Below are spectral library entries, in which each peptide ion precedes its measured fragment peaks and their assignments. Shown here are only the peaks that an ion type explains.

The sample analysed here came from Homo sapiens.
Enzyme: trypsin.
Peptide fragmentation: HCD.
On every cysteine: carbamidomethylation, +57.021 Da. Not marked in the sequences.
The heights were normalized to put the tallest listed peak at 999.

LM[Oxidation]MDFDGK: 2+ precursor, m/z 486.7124
(84.08,234) = imm(K-NH3)
(86.10,999) = imm(L/I)
(88.04,26) = imm(D)
(120.08,182) = imm(F)
(129.10,244) = y1-H2O
(130.09,85) = y1-NH3
(147.11,167) = y1
(187.11,37) = y2-NH3
(197.13,38) = b2-CH4SO
(204.13,176) = y2
(261.13,24) = b2
(319.16,31) = y3
(466.23,62) = y4
(581.26,30) = y5
(712.30,155) = y6
Reliability: almost certain

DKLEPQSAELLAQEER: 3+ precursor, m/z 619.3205
(175.12,119) = y1
(183.08,18) = internal AE-H2O
(201.09,19) = internal AE
(215.14,27) = internal LE-CO
(226.12,170) = b2-H2O
(243.14,48) = internal LE
(244.13,59) = b2
(304.16,185) = y2
(339.20,28) = b3-H2O
(355.16,45) = internal EPQ
(433.21,177) = y3
(468.25,69) = b4-H2O
(486.26,255) = b4
(499.75,19) = b9^2
(513.23,107) = internal PQSAE
(543.25,47) = y4-H2O
(544.24,99) = y4-NH3
(561.27,431) = y4
(626.32,88) = internal PQSAEL
(632.30,999) = y5
(711.37,19) = b6
(745.39,393) = y6
(780.39,20) = b7-H2O
(798.40,21) = b7
(858.48,141) = y7
(869.44,28) = b8
(987.51,67) = y8
(998.48,237) = b9
(1093.56,24) = b10-H2O
(1111.56,156) = b10
Reliability: almost certain

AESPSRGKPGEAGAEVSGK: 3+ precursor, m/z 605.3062
(129.10,424) = y1-H2O
(130.09,231) = y1-NH3
(147.11,302) = y1
(155.08,308) = internal PG
(173.09,901) = a2
(186.12,198) = y2-H2O
(187.11,69) = y2-NH3
(201.09,999) = b2
(204.13,459) = y2
(217.08,74) = internal ES
(284.12,161) = internal PGE
(288.12,139) = b3
(291.17,662) = y3
(355.16,98) = internal PGEA
(390.23,216) = y4
(484.25,94) = b10^2
(501.25,238) = y11^2
(509.60,155) = y16^3
(519.28,96) = y5
(526.31,213) = internal PSRGK
(538.61,306) = y17^3
(548.78,75) = b11^2
(590.31,67) = y6
(599.63,89) = p-NH3^3
(612.80,225) = b13^2
(628.30,77) = b6
(647.34,295) = y7
(712.84,333) = b15^2
(718.37,326) = y8
(754.89,71) = y16-H2O^2
(755.38,85) = y16-NH3^2
(755.88,87) = y16-NH3^2 13C
(762.38,105) = b16^2
(762.88,113) = b16^2 13C
(763.90,426) = y16^2
(807.42,572) = y17^2
(813.42,437) = b8
(871.93,137) = y18^2
(904.44,237) = y10
(1001.49,171) = y11
Reliability: almost certain

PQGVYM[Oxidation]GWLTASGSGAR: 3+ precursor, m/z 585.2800
(136.08,107) = imm(Y)
(145.10,170) = internal TA-CO
(159.09,999) = imm(W)
(173.09,126) = internal TA
(175.12,150) = y1
(198.12,60) = a2
(216.11,67) = internal GW-CO
(226.12,380) = b2
(244.11,128) = internal GW
(283.14,170) = b3
(303.18,66) = y3
(354.21,92) = a4
(382.21,136) = b4
(390.21,99) = y4
(447.23,669) = y5
(534.26,851) = y6
(545.27,169) = b5
(605.30,589) = y7
(692.30,131) = b6
(706.35,882) = y8
(749.34,118) = b7
(801.42,113) = y9-H2O
(819.44,158) = y9
Reliability: highly likely